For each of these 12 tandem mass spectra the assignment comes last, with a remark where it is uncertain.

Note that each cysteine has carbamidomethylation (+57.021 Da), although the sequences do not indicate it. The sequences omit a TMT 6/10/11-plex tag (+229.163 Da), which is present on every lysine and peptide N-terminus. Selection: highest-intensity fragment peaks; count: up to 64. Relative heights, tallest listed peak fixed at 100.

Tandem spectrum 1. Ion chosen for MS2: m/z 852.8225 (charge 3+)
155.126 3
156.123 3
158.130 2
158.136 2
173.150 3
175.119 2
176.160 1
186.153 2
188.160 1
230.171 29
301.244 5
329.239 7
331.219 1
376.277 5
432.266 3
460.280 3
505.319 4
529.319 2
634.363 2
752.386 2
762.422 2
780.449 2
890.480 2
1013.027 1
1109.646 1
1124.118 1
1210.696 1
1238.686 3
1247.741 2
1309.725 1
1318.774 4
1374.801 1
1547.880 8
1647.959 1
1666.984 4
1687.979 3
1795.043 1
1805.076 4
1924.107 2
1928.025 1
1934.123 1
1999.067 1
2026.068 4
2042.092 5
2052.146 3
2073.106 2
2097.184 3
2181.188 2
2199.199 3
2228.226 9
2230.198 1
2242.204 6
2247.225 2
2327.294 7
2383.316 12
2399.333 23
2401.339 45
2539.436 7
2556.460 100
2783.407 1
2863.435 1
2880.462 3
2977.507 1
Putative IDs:
  VMYEKEAKQQEEK - confident
Annotation:
376.277: y1
505.319: y2
634.363: y3
762.422: y4
890.480: y5
1247.741: y6
1318.774: y7
1805.076: y9
1934.123: y10
2097.184: y11
2228.226: y12
329.239: b1
460.280: b2
752.386: b4
1109.646: b5
1238.686: b6
1309.725: b7
1666.984: b8
1795.043: b9
2052.146: b11
2181.188: b12
301.244: a1
1210.696: a6
2556.460: precursor
230.171: tag ion

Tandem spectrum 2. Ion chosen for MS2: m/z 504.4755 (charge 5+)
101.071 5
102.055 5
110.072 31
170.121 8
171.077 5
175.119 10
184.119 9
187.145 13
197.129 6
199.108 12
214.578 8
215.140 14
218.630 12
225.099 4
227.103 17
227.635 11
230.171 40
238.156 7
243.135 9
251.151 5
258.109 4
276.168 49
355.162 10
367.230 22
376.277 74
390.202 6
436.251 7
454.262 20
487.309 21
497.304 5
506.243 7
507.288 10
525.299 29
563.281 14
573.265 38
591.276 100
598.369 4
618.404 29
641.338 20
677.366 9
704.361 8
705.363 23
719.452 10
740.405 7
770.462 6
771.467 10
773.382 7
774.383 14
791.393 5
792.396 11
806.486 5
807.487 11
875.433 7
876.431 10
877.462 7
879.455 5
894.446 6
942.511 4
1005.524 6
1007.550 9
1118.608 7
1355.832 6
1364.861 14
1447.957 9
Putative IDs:
  HSAPEQLLASHLQHVHLDTR - confident
Annotation:
175.119: y1
276.168: y2
641.338: y5
740.405: y6
877.462: y7
1005.524: y8
1118.608: y9
367.230: b1
184.119: b1++
454.262: b2
227.635: b2++
525.299: b3
879.455: b6
436.251: b2-H2O
218.630: b2-H2O++
507.288: b3-H2O
497.304: a3
355.162: internal-PEQ
101.071: imm(Q)
102.055: imm(E)
110.072: imm(H)
230.171: tag ion

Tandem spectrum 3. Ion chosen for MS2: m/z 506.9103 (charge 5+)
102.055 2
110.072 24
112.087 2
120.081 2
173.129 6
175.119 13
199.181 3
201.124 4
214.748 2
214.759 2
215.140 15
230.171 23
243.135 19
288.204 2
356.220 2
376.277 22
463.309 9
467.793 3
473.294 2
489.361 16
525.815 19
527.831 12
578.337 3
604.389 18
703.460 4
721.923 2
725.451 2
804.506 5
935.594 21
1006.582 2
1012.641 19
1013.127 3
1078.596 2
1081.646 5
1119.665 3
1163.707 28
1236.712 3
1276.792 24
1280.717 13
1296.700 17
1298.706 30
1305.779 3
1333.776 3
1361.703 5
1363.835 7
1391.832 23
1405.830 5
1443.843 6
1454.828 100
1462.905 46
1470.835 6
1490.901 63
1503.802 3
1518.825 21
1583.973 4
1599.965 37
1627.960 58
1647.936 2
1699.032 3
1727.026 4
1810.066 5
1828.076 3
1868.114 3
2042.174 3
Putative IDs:
  CKETGKVHVTVDLK - confident
Annotation:
376.277: y1
489.361: y2
604.389: y3
703.460: y4
804.506: y5
1391.832: b6
1490.901: b7
1627.960: b8
1727.026: b9
1828.076: b10
2042.174: b12
1810.066: b10-H2O
1363.835: a6
1462.905: a7
1599.965: a8
1699.032: a9
102.055: imm(E)
110.072: imm(H)
230.171: tag ion

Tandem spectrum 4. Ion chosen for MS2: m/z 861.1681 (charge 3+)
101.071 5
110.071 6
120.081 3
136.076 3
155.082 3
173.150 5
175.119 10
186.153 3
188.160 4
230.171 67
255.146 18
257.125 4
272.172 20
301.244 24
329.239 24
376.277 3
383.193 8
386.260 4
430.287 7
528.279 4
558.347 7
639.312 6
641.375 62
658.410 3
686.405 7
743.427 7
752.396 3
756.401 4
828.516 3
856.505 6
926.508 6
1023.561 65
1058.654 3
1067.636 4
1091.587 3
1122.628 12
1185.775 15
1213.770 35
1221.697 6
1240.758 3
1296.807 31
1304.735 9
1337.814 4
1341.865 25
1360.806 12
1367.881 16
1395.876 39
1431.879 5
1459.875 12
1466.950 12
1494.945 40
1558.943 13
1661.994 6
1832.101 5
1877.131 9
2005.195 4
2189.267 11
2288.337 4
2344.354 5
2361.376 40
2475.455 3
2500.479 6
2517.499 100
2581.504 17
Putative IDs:
  VTQQGLKM[+15.9949]VVPGLDGAQIPR - confident
Annotation:
175.119: y1
272.172: y2
641.375: y6
756.401: y7
926.508: y9
1023.561: y10
1122.628: y11
1221.697: y12
329.239: b1
430.287: b2
558.347: b3
686.405: b4
743.427: b5
856.505: b6
1213.770: b7
1360.806: b8
1459.875: b9
1558.943: b10
255.146: y2-NH3
1304.735: y13-CH4SO
1661.994: y14-CH4SO
1832.101: y16-CH4SO
2189.267: y19-CH4SO
1296.807: b8-CH4SO
1395.876: b9-CH4SO
1494.945: b10-CH4SO
1877.131: b14-CH4SO
2005.195: b16-CH4SO
301.244: a1
658.410: a4
828.516: a6
1185.775: a7
1431.879: a9
2581.504: precursor
257.125: internal-GAQ
383.193: internal-PGLD
101.071: imm(Q)
230.171: tag ion

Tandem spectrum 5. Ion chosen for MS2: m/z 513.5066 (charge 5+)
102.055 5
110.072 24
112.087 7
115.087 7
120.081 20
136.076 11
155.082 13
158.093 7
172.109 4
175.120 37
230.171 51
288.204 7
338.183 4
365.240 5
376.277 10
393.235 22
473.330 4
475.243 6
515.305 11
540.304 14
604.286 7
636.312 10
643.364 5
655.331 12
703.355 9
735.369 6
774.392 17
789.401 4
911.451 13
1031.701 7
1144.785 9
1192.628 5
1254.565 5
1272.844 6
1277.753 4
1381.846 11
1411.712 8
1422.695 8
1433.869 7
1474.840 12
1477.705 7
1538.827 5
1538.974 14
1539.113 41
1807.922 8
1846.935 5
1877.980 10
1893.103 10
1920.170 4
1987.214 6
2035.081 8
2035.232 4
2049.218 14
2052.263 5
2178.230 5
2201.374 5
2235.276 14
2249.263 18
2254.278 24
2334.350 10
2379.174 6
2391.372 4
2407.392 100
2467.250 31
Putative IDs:
  VADEEKPKKSSLCR - probable
Annotation:
175.120: y1
1433.869: y8
1920.170: y10
2049.218: y11
2235.276: y13
515.305: b3
158.093: y1-NH3
604.286: y5-H2O
102.055: imm(E)
112.087: imm(R-NH3)
230.171: tag ion

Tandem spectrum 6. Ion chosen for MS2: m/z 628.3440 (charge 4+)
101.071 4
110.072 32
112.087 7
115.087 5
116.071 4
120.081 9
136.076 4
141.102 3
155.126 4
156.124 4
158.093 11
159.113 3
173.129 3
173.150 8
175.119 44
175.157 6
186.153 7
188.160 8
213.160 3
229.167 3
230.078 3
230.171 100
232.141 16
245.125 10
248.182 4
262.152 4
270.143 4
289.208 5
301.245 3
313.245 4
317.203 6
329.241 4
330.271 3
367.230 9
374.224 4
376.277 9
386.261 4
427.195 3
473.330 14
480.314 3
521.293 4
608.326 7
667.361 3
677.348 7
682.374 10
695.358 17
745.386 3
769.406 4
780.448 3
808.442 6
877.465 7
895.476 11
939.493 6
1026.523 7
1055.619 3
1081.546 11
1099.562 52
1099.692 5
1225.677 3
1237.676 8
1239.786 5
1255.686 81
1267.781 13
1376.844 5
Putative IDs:
  HLSDSINQKHFEQAIER - probable
Annotation:
175.119: y1
745.386: y6
367.230: b1
480.314: b2
682.374: b4
769.406: b5
158.093: y1-NH3
939.493: b12-NH3++
1255.686: precursor++
101.071: imm(Q)
110.072: imm(H)
112.087: imm(R-NH3)
120.081: imm(F)
230.171: tag ion

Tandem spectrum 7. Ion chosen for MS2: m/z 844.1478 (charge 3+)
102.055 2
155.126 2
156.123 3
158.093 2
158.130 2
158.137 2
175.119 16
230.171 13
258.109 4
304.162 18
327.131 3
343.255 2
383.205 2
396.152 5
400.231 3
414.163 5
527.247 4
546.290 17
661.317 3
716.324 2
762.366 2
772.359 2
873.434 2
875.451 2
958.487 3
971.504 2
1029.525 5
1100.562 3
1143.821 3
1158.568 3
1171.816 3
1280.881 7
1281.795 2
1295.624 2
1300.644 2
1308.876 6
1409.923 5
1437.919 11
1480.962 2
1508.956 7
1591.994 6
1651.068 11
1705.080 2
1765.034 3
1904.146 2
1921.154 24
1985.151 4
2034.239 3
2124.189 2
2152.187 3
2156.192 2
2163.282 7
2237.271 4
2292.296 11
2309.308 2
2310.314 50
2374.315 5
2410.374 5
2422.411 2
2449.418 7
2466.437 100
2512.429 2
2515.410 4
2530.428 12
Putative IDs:
  LKNKHEAM[+15.9949]ITDLEER - confident
Annotation:
175.119: y1
304.162: y2
546.290: y4
661.317: y5
762.366: y6
875.451: y7
343.255: b1
1171.816: b4
1308.876: b5
1437.919: b6
1508.956: b7
1985.151: b11
158.093: y1-NH3
958.487: y8-CH4SO
1029.525: y9-CH4SO
1158.568: y10-CH4SO
1295.624: y11-CH4SO
2124.189: y14-CH4SO
1591.994: b8-CH4SO
1705.080: b9-CH4SO
1921.154: b11-CH4SO
2034.239: b12-CH4SO
2163.282: b13-CH4SO
1143.821: a4
1280.881: a5
1409.923: a6
1480.962: a7
2530.428: precursor
102.055: imm(E)
230.171: tag ion

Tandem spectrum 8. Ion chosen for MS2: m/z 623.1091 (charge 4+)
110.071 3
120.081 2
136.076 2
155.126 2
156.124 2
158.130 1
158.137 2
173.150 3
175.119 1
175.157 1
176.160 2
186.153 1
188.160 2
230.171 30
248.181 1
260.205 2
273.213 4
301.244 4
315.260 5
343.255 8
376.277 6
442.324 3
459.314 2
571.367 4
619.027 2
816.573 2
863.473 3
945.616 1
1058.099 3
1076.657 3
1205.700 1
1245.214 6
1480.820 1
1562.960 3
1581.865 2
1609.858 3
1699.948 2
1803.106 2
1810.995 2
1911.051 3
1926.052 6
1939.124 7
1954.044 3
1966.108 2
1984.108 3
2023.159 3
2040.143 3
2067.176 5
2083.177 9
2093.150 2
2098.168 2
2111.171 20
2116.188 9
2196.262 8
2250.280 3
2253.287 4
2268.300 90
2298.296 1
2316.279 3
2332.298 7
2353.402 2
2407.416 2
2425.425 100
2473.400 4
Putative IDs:
  IVEYEKEMEKM[+15.9949]K - probable
Annotation:
376.277: y1
343.255: b1
442.324: b2
571.367: b3
863.473: b5
1480.820: b8
1609.858: b9
459.314: y2-CH4SO
816.573: y3-CH4SO
945.616: y4-CH4SO
1076.657: y5-CH4SO
1205.700: y6-CH4SO
1562.960: y7-CH4SO
1984.108: y10-CH4SO
2083.177: y11-CH4SO
315.260: a1
1581.865: a9
1245.214: precursor++
136.076: imm(Y)
230.171: tag ion

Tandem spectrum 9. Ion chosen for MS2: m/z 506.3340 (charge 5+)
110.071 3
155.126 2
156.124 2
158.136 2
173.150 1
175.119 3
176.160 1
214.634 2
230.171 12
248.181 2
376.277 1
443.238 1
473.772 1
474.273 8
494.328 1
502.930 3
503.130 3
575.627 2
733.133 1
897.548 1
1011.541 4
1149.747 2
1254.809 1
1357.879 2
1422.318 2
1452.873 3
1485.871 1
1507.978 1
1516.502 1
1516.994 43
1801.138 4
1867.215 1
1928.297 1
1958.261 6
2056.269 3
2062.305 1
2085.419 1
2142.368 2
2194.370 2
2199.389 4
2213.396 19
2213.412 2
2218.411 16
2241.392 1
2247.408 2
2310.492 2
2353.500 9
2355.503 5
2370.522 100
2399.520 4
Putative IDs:
  KKLSEKPKPNGR - probable
Annotation:
175.119: y1
443.238: y4
897.548: y6
1254.809: y7
2085.419: b8
1452.873: y9-H2O
502.930: precursor-NH3^5
230.171: tag ion
503.130: precursor-NH3^5 isotope

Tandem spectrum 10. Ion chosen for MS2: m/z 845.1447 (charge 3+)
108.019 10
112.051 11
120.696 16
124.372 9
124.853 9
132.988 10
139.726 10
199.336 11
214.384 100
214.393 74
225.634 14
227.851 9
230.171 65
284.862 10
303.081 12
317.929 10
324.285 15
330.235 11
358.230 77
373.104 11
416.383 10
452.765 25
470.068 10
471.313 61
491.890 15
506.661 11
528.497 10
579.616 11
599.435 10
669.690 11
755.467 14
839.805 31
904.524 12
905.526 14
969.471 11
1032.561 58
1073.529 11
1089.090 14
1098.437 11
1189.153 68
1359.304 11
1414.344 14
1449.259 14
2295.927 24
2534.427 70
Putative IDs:
  QIPQATASMKDGKWER - possible
Annotation:
904.524: y5
452.765: y5++
358.230: b1
471.313: b2
330.235: a1
230.171: tag ion

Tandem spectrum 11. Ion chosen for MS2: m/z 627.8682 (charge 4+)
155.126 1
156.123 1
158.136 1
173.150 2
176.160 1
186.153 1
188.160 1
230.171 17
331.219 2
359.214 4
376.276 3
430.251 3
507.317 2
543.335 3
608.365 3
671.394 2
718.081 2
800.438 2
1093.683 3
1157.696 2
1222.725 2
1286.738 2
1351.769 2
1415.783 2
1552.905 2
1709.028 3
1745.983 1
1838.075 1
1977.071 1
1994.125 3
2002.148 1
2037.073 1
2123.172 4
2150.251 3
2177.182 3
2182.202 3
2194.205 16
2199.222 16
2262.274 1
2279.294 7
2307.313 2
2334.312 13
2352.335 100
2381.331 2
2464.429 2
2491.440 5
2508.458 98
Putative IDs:
  EALQEKEEQKTMK - probable
Annotation:
376.276: y1
507.317: y2
608.365: y3
1093.683: y5
1222.725: y6
1351.769: y7
1709.028: y8
1838.075: y9
2150.251: y12
359.214: b1
430.251: b2
543.335: b3
671.394: b4
800.438: b5
1157.696: b6
1286.738: b7
1415.783: b8
2002.148: b11
331.219: a1
2508.458: precursor
230.171: tag ion

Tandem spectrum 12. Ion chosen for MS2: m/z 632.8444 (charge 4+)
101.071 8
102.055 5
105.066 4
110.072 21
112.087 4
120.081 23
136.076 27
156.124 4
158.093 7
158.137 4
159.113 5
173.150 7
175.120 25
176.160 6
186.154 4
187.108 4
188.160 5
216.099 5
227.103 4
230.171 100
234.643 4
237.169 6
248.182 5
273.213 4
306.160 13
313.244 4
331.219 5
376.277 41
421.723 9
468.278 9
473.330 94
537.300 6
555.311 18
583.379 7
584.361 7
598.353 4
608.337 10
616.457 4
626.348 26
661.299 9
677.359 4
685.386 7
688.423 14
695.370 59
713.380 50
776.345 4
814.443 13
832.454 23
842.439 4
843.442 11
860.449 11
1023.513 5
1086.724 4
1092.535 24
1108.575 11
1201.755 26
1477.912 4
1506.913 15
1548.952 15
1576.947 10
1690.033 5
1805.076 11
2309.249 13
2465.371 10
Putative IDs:
  M[+15.9949]KSYKNNALNPEEMR - possible
Annotation:
175.120: y1
306.160: y2
661.299: y5
158.093: y1-NH3
1576.947: b8-CH4SO
1690.033: b9-CH4SO
102.055: imm(E)
112.087: imm(R-NH3)
136.076: imm(Y)
230.171: tag ion

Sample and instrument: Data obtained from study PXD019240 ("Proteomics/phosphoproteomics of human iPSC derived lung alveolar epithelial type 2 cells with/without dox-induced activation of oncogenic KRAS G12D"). organism=Homo sapiens. The proteins were cleaved with trypsin. Instrument for these spectra: Q Exactive HF-X. The software merged each recognised isotope cluster into one peak at charge 1.